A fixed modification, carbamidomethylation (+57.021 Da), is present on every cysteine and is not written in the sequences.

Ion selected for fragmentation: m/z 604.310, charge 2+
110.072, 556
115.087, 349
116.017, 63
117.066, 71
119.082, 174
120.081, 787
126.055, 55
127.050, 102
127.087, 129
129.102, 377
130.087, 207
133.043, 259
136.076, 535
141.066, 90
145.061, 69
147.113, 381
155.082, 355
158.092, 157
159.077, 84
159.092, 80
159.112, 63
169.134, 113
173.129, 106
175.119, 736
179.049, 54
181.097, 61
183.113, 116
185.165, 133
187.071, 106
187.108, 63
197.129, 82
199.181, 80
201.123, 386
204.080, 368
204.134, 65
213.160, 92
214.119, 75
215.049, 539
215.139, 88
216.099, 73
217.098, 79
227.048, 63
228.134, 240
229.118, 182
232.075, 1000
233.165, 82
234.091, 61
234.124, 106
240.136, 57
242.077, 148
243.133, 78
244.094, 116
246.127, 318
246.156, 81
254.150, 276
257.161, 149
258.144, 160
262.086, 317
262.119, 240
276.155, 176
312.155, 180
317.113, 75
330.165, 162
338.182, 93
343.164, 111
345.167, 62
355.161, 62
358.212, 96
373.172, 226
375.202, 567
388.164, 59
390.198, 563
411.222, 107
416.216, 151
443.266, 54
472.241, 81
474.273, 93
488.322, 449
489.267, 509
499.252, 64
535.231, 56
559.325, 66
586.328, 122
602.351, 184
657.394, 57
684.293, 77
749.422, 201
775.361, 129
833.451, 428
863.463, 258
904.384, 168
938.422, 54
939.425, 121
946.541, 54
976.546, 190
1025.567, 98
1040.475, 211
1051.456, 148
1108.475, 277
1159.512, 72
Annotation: 120.08 [imm. F]; 129.10 [y1-18]; 130.09 [y1-17]; 133.04 [imm. C(cam)]; 147.11 [y1]; 204.08 [a2]; 232.08 [b2]; 258.14 [y2-18]; 276.16 [y2]; 343.16 [int(VNE)]; 373.17 [y3-17]; 375.20 [int(LNF)]; 388.16 [int(CLN)]; 390.20 [y3]; 472.24 [y4-17]; 474.27 [int(NFIV)]; 489.27 [y4]; 535.23 [int(CLNF)]; 602.35 [y5]; 749.42 [y6]; 863.46 [y7]; 976.55 [y8]
Candidate: ACLNFIVNEK
Est. probability: 0.99
Elemental formula: C53H86N14O16S | Calculated mass: 1206.6067 Da | Share of listed intensity explained: 36% | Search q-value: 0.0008 | Measured neutral mass: 1206.605 Da | Stretches of unproven order: A1-C2

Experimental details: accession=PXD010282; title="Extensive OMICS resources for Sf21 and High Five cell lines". Species listed for the study: Spodoptera frugiperda and Trichoplusia ni. Recorded for this sample: strain: Sf21; material: cells; extract: tryptic peptides, high pH reversed-phase prefractionated; method: MaxQuant Andromeda peak list, HCD FTMS. The peptides result from digestion with trypsin. Fragment m/z values are singly charged equivalents where a charge could be assigned, and as recorded otherwise.